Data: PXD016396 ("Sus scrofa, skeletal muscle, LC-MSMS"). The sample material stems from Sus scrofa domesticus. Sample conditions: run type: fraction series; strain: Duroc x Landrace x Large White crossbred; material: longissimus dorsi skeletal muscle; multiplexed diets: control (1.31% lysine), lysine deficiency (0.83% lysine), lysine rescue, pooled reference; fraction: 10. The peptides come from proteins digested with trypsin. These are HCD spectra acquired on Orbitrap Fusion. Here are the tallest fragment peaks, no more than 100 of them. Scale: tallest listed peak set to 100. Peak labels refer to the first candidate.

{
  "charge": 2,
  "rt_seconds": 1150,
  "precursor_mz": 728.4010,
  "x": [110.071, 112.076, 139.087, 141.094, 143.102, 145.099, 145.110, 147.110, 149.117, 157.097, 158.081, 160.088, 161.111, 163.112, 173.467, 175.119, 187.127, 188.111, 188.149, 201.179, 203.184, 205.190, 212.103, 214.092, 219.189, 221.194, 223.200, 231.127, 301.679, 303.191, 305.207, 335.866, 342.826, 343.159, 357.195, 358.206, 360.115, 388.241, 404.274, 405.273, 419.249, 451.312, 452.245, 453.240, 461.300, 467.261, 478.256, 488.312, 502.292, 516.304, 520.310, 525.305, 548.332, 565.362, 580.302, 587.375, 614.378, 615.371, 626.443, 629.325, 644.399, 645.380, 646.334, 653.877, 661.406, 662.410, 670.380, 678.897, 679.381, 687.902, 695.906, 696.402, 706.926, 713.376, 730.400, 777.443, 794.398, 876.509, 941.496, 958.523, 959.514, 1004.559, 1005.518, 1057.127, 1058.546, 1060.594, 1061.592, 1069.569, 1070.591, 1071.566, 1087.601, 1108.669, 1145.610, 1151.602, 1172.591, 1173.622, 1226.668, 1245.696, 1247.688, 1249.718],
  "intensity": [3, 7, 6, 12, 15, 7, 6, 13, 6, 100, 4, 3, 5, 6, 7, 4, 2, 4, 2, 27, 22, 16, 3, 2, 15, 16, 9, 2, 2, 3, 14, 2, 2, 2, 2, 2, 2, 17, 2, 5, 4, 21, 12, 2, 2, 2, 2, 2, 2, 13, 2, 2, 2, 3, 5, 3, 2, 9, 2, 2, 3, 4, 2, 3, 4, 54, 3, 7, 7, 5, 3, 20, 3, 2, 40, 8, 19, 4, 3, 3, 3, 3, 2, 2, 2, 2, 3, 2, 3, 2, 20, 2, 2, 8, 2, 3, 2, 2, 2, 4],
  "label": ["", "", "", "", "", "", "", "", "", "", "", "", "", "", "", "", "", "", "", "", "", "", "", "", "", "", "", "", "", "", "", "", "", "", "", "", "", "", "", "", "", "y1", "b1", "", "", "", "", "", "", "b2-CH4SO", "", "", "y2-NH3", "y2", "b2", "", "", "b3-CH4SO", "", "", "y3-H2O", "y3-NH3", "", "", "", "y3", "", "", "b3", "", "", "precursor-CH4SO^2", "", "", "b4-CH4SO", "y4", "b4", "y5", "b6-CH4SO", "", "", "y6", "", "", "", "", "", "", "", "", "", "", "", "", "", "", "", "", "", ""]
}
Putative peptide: [iTRAQ8plex]-M[Oxidation]QVDPNK[iTRAQ8plex] [0.99]
Molecular formula: C48[13C]14H106N16[15N]2O19S
Theoretical neutral mass: 1454.8013 Da
Mass error: -9.5 ppm
Intensity explained: 32%
Precursor neutral mass: 1454.787 Da